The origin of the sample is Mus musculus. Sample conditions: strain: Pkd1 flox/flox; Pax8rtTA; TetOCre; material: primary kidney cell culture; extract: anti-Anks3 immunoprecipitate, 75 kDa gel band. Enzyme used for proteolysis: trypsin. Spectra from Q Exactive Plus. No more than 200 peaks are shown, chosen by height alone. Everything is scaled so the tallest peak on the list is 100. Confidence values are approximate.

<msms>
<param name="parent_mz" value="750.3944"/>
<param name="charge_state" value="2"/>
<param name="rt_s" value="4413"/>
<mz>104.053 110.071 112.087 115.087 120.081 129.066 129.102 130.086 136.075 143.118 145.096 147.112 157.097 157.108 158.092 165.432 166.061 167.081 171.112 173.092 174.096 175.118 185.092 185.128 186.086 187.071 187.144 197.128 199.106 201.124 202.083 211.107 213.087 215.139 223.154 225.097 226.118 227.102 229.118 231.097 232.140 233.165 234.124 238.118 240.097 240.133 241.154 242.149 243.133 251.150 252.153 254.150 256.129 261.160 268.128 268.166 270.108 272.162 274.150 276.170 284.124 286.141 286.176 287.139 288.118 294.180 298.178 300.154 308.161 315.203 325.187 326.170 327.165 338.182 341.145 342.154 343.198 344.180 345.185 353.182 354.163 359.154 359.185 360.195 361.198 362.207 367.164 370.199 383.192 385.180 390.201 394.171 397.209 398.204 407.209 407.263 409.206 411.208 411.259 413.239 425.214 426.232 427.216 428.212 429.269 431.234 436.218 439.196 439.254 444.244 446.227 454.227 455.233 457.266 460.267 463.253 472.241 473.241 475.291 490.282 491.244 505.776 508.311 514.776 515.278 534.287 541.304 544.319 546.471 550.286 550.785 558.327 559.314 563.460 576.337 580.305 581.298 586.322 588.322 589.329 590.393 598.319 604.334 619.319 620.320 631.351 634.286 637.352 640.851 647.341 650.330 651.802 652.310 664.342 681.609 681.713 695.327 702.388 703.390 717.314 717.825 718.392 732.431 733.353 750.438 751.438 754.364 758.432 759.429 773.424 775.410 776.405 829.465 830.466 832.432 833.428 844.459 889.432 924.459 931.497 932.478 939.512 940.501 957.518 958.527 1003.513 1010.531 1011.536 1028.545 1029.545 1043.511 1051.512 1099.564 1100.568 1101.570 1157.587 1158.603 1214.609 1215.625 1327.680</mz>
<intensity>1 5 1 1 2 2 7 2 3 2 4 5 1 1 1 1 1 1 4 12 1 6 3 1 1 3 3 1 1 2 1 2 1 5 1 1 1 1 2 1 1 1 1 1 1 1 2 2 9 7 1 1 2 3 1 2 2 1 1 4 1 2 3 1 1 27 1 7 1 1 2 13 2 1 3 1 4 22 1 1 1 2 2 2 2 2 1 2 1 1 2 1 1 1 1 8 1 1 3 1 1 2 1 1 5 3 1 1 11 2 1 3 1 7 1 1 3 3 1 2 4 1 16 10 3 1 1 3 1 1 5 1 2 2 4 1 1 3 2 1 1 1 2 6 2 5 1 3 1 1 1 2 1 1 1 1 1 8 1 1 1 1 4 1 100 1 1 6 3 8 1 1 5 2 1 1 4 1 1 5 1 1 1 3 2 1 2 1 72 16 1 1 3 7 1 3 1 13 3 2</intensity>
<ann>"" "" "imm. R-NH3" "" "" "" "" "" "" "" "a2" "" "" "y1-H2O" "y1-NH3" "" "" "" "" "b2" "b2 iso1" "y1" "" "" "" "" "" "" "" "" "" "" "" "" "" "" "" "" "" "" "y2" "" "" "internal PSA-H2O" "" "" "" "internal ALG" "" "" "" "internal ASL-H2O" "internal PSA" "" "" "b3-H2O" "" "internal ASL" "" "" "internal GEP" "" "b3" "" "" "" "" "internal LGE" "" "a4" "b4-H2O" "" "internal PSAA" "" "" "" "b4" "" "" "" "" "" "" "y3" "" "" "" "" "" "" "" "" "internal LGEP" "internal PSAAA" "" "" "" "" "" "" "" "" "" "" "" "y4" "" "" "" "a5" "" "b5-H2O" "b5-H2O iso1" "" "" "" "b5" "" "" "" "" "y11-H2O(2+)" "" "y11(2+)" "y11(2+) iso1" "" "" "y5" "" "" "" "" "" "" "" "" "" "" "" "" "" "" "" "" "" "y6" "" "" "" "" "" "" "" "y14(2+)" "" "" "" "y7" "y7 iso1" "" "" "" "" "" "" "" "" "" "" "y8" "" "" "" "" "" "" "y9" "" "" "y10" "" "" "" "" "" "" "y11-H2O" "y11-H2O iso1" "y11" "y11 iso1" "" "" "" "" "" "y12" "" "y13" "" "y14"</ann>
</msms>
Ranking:
#1 TALGEPSAAASLAQGR (confident, 99%)
Precursor mass error: +0.2 ppm; Matched intensity: 33%; Backbone bonds with an ion: 14 of 15; From protein: Little elongation complex subunit 1 (Ice1, E9Q286); Taxon: Mus musculus; Precursor neutral mass: 1498.774 Da